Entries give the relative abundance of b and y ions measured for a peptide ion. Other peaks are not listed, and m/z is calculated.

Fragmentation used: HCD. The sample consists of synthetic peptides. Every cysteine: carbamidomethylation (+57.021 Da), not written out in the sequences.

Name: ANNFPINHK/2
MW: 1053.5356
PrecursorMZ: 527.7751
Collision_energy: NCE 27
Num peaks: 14
147.113 30 y1
186.087 250 b2
284.172 60 y2
300.130 270 b3
304.679 20 y5++
378.214 30 y6++
398.215 80 y3
435.235 110 y7++
447.199 120 b4
492.257 120 y8++
608.352 999 y5
755.420 240 y6
869.463 200 y7
908.437 20 b8

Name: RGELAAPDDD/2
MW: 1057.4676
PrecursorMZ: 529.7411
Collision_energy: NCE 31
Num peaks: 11
134.045 60 y1
249.072 120 y2
343.172 20 b3
364.099 30 y3
456.257 40 b4
461.151 529 y4
527.294 210 b5
532.189 70 y5
598.331 999 b6
810.410 160 b8
925.437 60 b9

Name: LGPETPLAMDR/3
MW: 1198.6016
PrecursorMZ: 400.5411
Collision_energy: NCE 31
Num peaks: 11
171.113 100 b2
175.119 519 y1
246.615 10 y4++
268.166 60 b3
290.146 160 y2
351.684 30 y6++
397.208 50 b4
421.186 490 y3
492.223 999 y4
605.308 330 y5
702.360 60 y6

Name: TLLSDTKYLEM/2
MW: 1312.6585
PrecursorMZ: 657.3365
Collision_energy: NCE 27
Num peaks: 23
150.058 250 y1
215.139 999 b2
279.101 80 y2
328.223 160 b3
392.185 20 y3
415.255 30 b4
461.748 20 b8++
518.290 10 b9++
530.282 10 b5
550.271 70 y9++
555.248 30 y4
582.811 40 b10++
606.813 10 y10++
631.330 30 b6
683.343 60 y5
759.425 20 b7
784.391 140 y6
899.418 190 y7
922.488 140 b8
986.450 659 y8
1035.572 210 b9
1099.534 789 y9
1164.615 150 b10

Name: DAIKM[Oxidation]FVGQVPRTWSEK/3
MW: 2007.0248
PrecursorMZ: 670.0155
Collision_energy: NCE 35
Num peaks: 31
147.113 999 y1
187.071 654 b2
276.155 143 y2
300.155 285 b3
363.187 190 y3
411.215 48 b7++
428.250 95 b4
439.726 12 b8++
452.238 214 y7++
501.772 59 y8++
503.755 24 b9++
565.801 36 y9++
575.286 107 b5
594.312 488 y10++
643.846 380 y11++
650.314 71 y5
717.380 571 y12++
722.354 166 b6
790.898 452 y13++
806.416 83 y6
821.423 71 b7
854.946 238 y14++
878.444 48 b8
903.468 892 y7
911.488 36 y15++
931.467 36 b16++
1002.537 178 y8
1006.503 36 b9
1130.595 71 y9
1187.617 416 y10
1286.685 95 y11

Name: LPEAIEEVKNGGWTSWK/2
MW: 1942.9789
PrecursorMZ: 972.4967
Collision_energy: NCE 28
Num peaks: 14
333.192 400 y2
411.224 799 b4
524.308 400 b5
653.350 400 b6
782.393 400 b7
821.394 400 y7
867.428 400 y15++
881.461 599 b8
915.955 999 y16++
935.437 599 y8
1063.532 599 y9
1162.600 400 y10
1291.643 400 y11
1420.686 400 y12

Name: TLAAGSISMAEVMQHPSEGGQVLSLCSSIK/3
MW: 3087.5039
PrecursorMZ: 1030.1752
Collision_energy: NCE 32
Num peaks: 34
147.113 60 y1
215.139 999 b2
260.197 40 y2
286.176 669 b3
347.229 80 y3
357.213 110 b4
414.235 50 b5
434.261 130 y4
501.267 70 b6
594.292 270 y5
707.376 140 y6
781.398 110 y15++
794.408 320 y7
849.928 120 y16++
907.492 220 y8
979.477 120 y18++
1006.560 100 y9
1029.011 120 y19++
1093.533 100 y20++
1129.051 250 y21++
1194.571 150 y22++
1238.087 490 y23++
1248.662 150 y12
1294.630 170 y24++
1338.146 90 y25++
1366.656 210 y26++
1377.704 60 y13
1402.175 160 y27++
1437.693 140 y28++
1464.736 100 y14
1561.789 869 y15
1698.848 180 y16
1826.906 40 y17
1957.947 70 y18

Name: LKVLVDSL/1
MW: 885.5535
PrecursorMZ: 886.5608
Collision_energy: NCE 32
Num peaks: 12
219.134 98 y2
242.186 771 b2
334.161 141 y3
341.255 999 b3
433.229 109 y4
454.339 706 b4
546.313 174 y5
553.407 662 b5
645.382 98 y6
668.434 434 b6
755.466 261 b7
773.477 163 y7